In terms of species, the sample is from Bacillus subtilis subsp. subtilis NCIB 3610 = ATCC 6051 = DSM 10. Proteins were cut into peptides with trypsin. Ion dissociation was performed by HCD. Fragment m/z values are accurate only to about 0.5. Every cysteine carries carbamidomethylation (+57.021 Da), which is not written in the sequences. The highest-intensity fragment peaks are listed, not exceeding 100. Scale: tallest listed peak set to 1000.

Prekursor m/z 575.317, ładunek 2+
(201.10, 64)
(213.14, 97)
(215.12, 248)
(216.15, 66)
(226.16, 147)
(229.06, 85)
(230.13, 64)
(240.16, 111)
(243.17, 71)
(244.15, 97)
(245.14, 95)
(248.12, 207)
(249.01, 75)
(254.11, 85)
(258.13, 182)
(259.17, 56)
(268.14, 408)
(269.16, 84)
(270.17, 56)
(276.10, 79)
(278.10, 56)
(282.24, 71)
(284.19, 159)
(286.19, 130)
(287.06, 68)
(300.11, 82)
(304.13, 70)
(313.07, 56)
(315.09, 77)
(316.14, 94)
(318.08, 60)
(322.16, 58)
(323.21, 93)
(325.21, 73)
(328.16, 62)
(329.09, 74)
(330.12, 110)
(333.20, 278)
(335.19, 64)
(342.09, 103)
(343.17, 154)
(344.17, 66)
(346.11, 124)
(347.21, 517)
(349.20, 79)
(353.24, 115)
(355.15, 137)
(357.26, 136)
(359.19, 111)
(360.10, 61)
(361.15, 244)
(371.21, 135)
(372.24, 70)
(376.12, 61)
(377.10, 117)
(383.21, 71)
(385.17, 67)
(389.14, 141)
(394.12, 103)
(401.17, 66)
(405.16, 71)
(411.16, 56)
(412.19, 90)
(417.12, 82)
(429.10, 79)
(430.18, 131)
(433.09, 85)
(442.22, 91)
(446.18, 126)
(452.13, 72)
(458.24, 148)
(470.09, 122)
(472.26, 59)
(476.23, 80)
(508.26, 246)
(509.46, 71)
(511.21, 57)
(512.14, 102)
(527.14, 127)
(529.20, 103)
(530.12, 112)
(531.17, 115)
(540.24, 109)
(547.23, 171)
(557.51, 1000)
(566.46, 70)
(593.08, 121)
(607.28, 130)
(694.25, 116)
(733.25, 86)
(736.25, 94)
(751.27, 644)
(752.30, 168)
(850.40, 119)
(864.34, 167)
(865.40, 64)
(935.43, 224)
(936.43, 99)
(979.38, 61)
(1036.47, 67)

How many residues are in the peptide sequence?
Number of residues: 11.

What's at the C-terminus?
Arginine (R)

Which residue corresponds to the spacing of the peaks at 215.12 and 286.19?
They sit 71.07 apart, and that matches alanine (A) (residue mass 71.04).

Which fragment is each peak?
- b2, 215.12
- a3, 258.13
- b3-H2O, 268.14
- b3, 286.19
- y3-NH3, 342.09
- y3, 359.19
- a4, 371.21
- y7++, 376.12
- y4-H2O, 412.19
- y4, 430.18
- y6, 694.25
- y7, 751.27
- y7 M+1, 752.30
- y8, 864.34
- y8 M+1, 865.40
- y9, 935.43
- y9 M+1, 936.43
- y10, 1036.47

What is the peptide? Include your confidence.
ITAIGTYAPSR
P(correct): 99%

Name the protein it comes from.
Beta-ketoacyl-[acyl-carrier-protein] synthase III 2 (fabHB, O07600), residues 6 to 16.

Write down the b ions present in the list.
b2 and b3.

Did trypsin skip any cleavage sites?
No site was missed.

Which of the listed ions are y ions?
y3, y4, y6, y7, y8, y9 and y10.